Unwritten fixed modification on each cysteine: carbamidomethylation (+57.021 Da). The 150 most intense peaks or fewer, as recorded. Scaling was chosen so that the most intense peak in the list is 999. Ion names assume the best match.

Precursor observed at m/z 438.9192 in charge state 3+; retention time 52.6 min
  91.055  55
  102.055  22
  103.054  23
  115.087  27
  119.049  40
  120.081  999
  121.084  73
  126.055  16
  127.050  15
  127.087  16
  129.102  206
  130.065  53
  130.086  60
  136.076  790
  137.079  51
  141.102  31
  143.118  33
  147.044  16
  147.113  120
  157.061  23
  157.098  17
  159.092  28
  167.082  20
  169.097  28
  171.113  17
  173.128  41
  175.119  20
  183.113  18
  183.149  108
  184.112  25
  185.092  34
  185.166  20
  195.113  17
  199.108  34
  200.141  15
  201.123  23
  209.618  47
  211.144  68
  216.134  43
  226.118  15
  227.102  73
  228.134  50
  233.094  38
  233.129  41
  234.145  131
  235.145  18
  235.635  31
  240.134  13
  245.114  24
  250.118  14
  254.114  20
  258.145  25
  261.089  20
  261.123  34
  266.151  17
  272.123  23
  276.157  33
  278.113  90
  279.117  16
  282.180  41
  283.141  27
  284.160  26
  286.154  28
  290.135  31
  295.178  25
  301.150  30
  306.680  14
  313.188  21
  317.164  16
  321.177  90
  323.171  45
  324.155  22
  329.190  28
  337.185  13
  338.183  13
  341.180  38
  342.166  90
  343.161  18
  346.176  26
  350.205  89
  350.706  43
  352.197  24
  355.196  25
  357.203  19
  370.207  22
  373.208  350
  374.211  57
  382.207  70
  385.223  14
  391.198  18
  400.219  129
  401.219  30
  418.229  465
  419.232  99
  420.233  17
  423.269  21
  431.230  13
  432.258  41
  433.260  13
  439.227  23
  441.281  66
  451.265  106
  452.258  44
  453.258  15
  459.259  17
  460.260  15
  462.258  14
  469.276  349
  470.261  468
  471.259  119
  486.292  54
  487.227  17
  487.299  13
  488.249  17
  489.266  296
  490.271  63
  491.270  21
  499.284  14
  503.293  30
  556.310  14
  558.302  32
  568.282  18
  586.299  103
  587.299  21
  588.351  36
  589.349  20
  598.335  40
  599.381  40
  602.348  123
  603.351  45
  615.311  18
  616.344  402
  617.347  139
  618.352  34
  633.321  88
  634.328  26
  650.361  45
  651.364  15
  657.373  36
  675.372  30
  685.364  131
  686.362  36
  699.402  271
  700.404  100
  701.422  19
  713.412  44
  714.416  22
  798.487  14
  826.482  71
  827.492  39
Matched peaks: 120.081 (imm F); 121.084 (imm F M+1); 129.102 (y1-H2O); 130.086 (y1-NH3); 147.113 (y1); 157.098 (int. PS-CO); 167.082 (int. PS-H2O); 169.097 (b2-NH3); 183.149 (int. PL-CO); 185.092 (int. PS); 209.618 (y4++); 211.144 (int. PL); 216.134 (y2-H2O); 234.145 (y2); 254.114 (int. PSS-H2O); 266.151 (b3-NH3); 272.123 (int. PSS); 282.180 (int. PLA); 284.160 (int. PSV); 321.177 (y3); 341.180 (int. GPSV); 343.161 (int. APSS); 350.205 (y7++); 350.706 (y7++ M+1); 352.197 (b4-H2O); 357.203 (b7++); 370.207 (b4); 400.219 (y4-H2O); 401.219 (y4-H2O M+1); 418.229 (y4); 419.232 (y4 M+1); 420.233 (y4 M+2); 431.230 (int. PSVF); 441.281 (a5); 451.265 (b5-H2O); 469.276 (b5); 489.266 (y5); 490.271 (y5 M+1); 491.270 (y5 M+2); 556.310 (y11-H2O++); 588.351 (a6); 598.335 (b6-H2O); 602.348 (y6); 603.351 (y6 M+1); 616.344 (b6); 617.347 (b6 M+1); 618.352 (b6 M+2); 699.402 (y7); 700.404 (y7 M+1); 798.487 (a8); 826.482 (b8); 827.492 (b8 M+1)
What it could be:
#1 KGPSVFPLAPSSK (very high, 99%)
Mods: none
Chemical formula: C61H99N15O17
Precursor error: +1.1 ppm
Bonds covered: 9 of 12
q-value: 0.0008

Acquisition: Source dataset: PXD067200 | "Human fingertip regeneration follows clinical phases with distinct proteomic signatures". The sample analysed here came from Homo sapiens. Conditions of this sample: material: wound fluid; clinical group: fingertip amputation wound; treatment: silicone finger cap. Enzyme used for proteolysis: trypsin. Which instrument? Q Exactive HF.